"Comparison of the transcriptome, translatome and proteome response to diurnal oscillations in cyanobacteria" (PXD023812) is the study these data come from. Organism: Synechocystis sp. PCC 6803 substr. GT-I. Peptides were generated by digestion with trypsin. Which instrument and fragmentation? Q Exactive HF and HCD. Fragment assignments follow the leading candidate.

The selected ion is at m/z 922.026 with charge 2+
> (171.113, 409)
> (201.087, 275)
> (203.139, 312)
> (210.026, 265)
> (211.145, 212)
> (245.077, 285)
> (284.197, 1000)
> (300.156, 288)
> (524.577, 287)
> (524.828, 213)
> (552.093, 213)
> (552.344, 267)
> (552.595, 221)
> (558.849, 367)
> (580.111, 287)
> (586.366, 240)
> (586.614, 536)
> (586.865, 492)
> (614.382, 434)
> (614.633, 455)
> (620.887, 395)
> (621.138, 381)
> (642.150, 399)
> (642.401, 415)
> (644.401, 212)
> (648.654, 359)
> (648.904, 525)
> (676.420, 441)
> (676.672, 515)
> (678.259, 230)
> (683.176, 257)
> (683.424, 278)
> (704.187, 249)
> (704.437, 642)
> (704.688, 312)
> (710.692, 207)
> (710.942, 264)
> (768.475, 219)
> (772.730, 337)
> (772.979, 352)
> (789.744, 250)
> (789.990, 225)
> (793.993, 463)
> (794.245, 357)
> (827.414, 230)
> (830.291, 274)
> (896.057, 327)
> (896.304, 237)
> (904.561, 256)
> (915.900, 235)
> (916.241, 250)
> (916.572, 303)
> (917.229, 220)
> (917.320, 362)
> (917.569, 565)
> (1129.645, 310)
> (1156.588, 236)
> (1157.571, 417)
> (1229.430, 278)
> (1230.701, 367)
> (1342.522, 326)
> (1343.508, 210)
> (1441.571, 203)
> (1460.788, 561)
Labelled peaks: y(11) at 1129.645, y(12) +T at 1230.701, y(14) +TE at 1460.788, b(2) +GI at 171.113, b(3) +L at 284.197
Match: GILVTETGDIVESVLLGK
Conf.: 0.90
Lower-ranked matches: -
Formula: C82H143N19O28
Monoisotopic mass: 1842.0350 Da
Matched intensity: 12%
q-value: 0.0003
Protein: Slr1122 protein (slr1122, P72645)
Protein's organism: Synechocystis sp.